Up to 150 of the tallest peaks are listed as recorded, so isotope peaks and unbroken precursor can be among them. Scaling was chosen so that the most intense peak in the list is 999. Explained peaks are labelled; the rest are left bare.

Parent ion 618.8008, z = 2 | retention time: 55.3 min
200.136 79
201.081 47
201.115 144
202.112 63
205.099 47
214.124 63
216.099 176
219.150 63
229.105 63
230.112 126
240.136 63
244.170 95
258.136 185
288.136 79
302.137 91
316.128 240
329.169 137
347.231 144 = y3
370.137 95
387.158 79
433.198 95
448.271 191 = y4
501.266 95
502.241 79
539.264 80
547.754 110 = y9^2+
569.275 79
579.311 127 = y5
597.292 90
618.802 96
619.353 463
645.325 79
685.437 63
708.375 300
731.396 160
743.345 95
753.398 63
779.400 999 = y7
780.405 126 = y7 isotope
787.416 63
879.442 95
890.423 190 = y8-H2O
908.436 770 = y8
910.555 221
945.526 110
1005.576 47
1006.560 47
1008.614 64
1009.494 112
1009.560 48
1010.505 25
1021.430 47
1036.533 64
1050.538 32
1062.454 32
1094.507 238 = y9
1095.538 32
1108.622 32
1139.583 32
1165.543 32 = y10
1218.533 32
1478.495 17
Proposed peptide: AAWEAEMTSLK
ID confidence: high
Chemical formula: C54H85N13O18S
Calculated mass: 1235.5856 Da
Precursor mass error: +1.1 ppm
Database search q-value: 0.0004

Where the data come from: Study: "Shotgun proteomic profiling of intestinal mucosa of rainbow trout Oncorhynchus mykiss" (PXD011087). The origin of the sample is Oncorhynchus mykiss. Experimental condition: material: posterior intestinal mucosa; treatment: Yersinia ruckeri biotype 2 (A7959-11) bath exposure; time: 3 days post exposure; extract: FASP tryptic digest. enzyme=trypsin. MS instrument: TripleTOF 5600.